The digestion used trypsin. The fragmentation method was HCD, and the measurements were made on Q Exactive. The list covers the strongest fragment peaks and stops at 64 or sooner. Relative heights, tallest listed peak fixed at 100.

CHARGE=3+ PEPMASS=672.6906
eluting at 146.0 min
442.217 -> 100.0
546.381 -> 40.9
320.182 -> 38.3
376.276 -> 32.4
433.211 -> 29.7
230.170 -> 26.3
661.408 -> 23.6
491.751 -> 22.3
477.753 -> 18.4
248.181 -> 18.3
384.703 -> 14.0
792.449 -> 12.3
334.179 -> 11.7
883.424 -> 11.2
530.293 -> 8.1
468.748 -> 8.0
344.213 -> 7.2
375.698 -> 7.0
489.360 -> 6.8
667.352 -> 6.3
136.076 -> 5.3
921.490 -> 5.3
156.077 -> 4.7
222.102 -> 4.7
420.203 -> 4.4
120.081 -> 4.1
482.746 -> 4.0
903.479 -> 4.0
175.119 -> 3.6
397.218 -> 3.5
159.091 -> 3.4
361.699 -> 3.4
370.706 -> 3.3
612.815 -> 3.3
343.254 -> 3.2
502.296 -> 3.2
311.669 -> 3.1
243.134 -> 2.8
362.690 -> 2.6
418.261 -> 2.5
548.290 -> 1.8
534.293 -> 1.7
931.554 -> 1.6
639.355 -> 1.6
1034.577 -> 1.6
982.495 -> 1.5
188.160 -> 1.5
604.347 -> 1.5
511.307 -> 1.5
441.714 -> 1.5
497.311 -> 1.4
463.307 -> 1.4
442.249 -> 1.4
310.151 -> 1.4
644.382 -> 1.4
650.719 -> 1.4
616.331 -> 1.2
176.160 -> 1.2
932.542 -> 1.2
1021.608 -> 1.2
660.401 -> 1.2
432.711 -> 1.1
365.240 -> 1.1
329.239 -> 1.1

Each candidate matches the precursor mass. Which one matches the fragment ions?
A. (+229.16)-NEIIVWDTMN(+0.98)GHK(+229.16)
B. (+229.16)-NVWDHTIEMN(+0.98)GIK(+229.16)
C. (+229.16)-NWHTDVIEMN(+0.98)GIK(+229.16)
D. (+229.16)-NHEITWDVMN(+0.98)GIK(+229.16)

Answer: C
Matches (b and y ions) = 2 for A, 12 for B, 18 for C and 7 for D.

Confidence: 99%
Fragment annotation: y1 = 376.276, y2 = 489.360, y3 = 546.381, y4 = 661.408, y5 = 792.449, y6 = 921.490, y7 = 1034.577, b1 = 344.213, b2 = 530.293, b3 = 667.352, b3++ = 334.179, b4++ = 384.703, b5 = 883.424, b5++ = 442.217, b6 = 982.495, b6++ = 491.751, b7++ = 548.290, b8++ = 612.815, y4-NH3 = 644.382, y6-H2O = 903.479, y9-NH3++ = 616.331, b4-H2O++ = 375.698, b5-H2O++ = 433.211, b6-H2O++ = 482.746, a2 = 502.296, a3 = 639.355, int(IE) = 243.134, imm W = 159.091, intact tag = 230.170